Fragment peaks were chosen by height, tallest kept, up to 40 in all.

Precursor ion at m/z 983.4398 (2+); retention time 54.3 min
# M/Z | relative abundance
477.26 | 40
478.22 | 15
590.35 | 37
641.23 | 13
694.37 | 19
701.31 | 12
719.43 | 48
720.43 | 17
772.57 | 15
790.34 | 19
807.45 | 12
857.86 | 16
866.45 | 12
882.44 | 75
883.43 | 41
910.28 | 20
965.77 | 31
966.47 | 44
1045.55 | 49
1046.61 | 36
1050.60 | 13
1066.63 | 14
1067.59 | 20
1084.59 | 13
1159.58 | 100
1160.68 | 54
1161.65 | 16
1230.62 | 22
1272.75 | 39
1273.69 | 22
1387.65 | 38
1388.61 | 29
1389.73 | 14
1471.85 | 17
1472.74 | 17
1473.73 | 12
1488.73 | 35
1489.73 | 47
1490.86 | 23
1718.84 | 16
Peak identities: {"y4": 477.26, "b4": 478.22, "y5": 590.35, "b6 or y11(2+)": 694.37, "y6-18": 701.31, "y6": 719.43, "y6 13C": 720.43, "b7-17": 790.34, "b7": 807.45, "y14(2+)": 866.45, "y7": 882.44, "y7 13C": 883.43, "y15(2+)": 910.28, "y8": 1045.55, "y8 13C": 1046.61, "b9-18": 1066.63, "b9": 1084.59, "y9": 1159.58, "y9 13C": 1160.68, "b10-17": 1230.62, "y10": 1272.75, "y10 13C": 1273.69, "y11": 1387.65, "y11 13C": 1388.61, "b12-17": 1472.74, "b12-17 13C": 1473.73, "y12": 1488.73, "b12": 1489.73, "b12 13C": 1490.86, "b14": 1718.84}
Peptide candidates:
1. FSNETDLNYYEINDTK	0.99
Mods: none | Calculated monoisotopic mass: 1964.8640 Da | Intensity explained: 83% | Bond coverage: 12 of 15 | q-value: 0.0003 | Protein: Indolepyruvate oxidoreductase subunit IorA (iorA, A0AAX3GY19) | Position in protein: 214-229 | Observed mass: 1964.865 Da

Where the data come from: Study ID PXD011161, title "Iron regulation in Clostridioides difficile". This one is from Clostridioides difficile 050-P50-2011. Cells lysed by sonication in urea/thiourea/CHAPS buffer, acetone precipitation, SDS-PAGE with lanes cut into 10 slices, in-gel trypsin digestion; nanoLC (self-packed C18, 80 min acetic acid/acetonitrile gradient) on an Orbitrap Elite. Peptides were generated by digestion with trypsin. The peptide ions were fragmented by CID; the mass spectrometer was LTQ Orbitrap Elite. Fragment masses are of low resolution, good to about 0.5 m/z.